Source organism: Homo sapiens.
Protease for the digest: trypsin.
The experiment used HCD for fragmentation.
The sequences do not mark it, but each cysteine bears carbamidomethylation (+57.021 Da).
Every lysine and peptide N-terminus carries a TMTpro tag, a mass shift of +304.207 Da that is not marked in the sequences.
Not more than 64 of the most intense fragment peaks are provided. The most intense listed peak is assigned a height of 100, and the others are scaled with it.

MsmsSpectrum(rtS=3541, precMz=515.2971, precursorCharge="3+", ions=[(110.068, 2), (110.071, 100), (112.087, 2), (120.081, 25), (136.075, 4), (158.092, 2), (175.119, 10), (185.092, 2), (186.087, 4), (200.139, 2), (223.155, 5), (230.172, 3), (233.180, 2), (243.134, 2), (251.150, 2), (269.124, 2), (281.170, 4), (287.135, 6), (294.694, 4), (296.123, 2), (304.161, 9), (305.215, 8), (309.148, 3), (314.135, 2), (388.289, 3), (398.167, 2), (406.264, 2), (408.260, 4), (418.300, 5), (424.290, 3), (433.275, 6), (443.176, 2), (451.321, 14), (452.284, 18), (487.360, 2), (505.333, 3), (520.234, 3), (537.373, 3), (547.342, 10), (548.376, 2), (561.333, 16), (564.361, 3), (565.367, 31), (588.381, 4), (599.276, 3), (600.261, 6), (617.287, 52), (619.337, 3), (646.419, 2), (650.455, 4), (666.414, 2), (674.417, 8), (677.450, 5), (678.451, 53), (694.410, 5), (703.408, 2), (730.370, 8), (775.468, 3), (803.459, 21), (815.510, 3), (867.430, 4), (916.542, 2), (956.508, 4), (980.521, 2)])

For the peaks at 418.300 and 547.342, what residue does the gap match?
The match is glutamate (E): gap 129.042, residue mass 129.043.

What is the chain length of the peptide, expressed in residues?
Residue count: 7.

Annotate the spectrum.
Imm-H at 110.071, Imm-F at 120.081, y(1)+ at 451.321, b(2)+ at 547.342, whole tag at 305.215, b(3)+ at 694.410, b(1)+ at 418.300, b(5)+ at 956.508, y(2)++ at 294.694, y(2)+ at 588.381, a(3)+ at 666.414, y(5)-NH3+ at 980.521, y(3)+ at 703.408

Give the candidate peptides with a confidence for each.
LEFFDHK
Reliability: confident, 99%
Could also be: none
Probably mixed in: FILHIPSEER [z=3] - y(1)+ at 175.119, y(2)+ at 304.161, y(4)+ at 520.234, b(2)+ at 565.367, y(5)+ at 617.287, b(3)+ at 678.451, y(6)+ at 730.370, b(4)+ at 815.510, y(7)+ at 867.430